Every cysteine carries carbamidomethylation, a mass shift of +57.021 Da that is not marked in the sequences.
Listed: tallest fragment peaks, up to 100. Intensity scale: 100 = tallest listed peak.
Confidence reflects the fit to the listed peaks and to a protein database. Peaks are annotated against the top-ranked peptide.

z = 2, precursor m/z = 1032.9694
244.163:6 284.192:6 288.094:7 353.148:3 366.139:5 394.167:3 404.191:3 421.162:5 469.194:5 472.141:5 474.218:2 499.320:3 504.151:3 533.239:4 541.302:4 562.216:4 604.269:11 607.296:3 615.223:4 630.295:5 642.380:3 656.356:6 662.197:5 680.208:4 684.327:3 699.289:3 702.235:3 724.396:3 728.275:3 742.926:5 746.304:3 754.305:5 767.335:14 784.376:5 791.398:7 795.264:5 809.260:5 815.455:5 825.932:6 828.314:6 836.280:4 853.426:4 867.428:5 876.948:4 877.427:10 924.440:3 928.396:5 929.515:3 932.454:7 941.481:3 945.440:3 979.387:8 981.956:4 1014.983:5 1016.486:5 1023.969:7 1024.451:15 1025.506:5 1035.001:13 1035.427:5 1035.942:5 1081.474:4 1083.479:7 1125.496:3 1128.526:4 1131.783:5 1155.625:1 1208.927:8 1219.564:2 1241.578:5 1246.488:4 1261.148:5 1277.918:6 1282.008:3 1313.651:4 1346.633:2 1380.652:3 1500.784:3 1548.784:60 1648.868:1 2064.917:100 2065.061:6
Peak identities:
ion	m/z
y2	244.163
y3	404.191
y4	533.239
y5	604.269
y13-H2O++	754.305
y6	767.335
p-H2O++	1023.969
p-NH3++	1024.451
y9	1081.474
b11	1241.578
p	2064.917
Peptide matches: {"VPLTEDQSNAWGYAECPK": "probable"}
PTMs: only the fixed ones
Calculated mass: 2063.9259 Da
Error: -0.8 ppm
Bond coverage: 7 of 17
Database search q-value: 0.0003
Source protein: Synaptopodin-2 (Synpo2, Q91YE8)
Observed mass: 2063.924 Da
Stretches of unproven order: V1-N9, A10-W11, P17-K18

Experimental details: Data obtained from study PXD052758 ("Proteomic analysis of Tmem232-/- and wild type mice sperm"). Species sampled: Mus musculus. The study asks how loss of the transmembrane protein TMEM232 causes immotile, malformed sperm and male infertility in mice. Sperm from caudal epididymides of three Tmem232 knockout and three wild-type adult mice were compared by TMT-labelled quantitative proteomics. Experimental condition: material: sperm from caudal epididymis; time: 8 weeks old; multiplexed genotypes: Tmem232 knockout and wild type. Digestion of the proteins employed trypsin. Instrument: timsTOF Pro. Fragments with a clear isotope pattern were recalculated as singly charged ions.